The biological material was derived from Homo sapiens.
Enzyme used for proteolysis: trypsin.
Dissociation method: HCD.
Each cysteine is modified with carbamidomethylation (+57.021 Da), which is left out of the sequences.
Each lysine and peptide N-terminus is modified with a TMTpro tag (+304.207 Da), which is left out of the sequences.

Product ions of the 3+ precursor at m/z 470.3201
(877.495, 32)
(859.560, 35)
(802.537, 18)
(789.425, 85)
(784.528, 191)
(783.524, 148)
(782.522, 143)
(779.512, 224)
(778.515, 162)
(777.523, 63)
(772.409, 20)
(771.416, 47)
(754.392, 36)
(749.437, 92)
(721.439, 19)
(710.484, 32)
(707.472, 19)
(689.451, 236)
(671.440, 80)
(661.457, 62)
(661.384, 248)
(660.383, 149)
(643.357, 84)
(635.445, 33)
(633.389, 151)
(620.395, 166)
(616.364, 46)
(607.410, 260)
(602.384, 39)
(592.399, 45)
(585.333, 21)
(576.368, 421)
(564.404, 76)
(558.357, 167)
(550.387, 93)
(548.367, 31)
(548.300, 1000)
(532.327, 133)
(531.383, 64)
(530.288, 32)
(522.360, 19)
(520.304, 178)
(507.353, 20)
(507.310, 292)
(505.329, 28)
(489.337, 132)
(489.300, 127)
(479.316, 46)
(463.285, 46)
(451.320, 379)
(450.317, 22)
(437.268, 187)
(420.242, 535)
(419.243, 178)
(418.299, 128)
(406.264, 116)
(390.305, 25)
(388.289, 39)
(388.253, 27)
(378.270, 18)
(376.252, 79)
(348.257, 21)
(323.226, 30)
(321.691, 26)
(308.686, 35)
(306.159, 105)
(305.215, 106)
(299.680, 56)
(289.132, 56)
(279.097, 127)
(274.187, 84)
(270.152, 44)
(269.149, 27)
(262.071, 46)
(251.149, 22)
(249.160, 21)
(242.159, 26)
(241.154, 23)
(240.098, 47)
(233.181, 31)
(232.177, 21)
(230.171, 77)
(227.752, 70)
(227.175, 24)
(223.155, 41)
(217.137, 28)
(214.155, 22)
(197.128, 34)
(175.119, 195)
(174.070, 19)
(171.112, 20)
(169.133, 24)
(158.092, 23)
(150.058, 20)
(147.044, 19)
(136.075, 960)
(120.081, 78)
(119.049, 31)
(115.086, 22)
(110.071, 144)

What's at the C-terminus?
K (lysine).

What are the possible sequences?
LASIIGVK - almost certain, 99%

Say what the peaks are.
305.215 cleaved tag; 390.305 a1; 418.299 b1; 451.320 y1; 489.337 b2; 548.367 a3; 550.387 y2; 558.357 b3-H2O; 576.368 b3; 607.410 y3; 661.457 a4; 671.440 b4-H2O; 689.451 b4; 784.528 b5-H2O; 802.537 b5; 859.560 b6